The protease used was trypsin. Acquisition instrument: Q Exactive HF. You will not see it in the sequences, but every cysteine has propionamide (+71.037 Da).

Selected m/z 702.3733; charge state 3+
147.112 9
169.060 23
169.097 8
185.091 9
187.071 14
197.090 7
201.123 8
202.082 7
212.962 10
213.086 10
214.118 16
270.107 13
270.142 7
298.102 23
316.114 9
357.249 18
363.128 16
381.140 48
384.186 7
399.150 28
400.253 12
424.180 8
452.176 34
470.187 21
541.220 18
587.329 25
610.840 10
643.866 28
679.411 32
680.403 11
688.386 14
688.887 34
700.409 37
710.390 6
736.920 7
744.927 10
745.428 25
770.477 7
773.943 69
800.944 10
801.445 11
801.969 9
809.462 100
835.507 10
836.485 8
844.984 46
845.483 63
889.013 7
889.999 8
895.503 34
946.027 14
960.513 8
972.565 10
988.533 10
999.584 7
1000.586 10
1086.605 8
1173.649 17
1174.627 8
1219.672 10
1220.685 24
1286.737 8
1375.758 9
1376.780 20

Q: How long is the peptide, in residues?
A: Number of residues: 19.

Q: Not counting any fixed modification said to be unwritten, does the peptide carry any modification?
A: None to report.

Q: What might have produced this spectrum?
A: EGETAAFLLSNHRPPQPLK
Confidence: near certain, 99%

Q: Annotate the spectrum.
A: 147.112 y1 | 169.060 b2-H2O | 187.071 b2 | 201.123 int LS | 202.082 int SN | 298.102 b3-H2O | 316.114 b3 | 357.249 y3 | 399.150 b4-H2O | 470.187 b5-H2O | 541.220 b6-H2O | 587.329 y10++ | 643.866 y11++ | 679.411 y6 | 700.409 y12++ | 773.943 y13++ | 800.944 y14-NH3++ | 801.445 y14-NH3++ iso1 | 809.462 y14++ | 835.507 y7 | 844.984 y15++ | 845.483 y15++ iso1 | 895.503 y16++ | 972.565 y8 | 988.533 y18++ | 1086.605 y9 | 1173.649 y10 | 1286.737 y11
Probable co-eluting peptide: VNNSSLIGVGYTQTLRPGVK [z=3] - 214.118 b2 | 400.253 y4 | 999.584 y9 | 1219.672 y11 | 1375.758 y13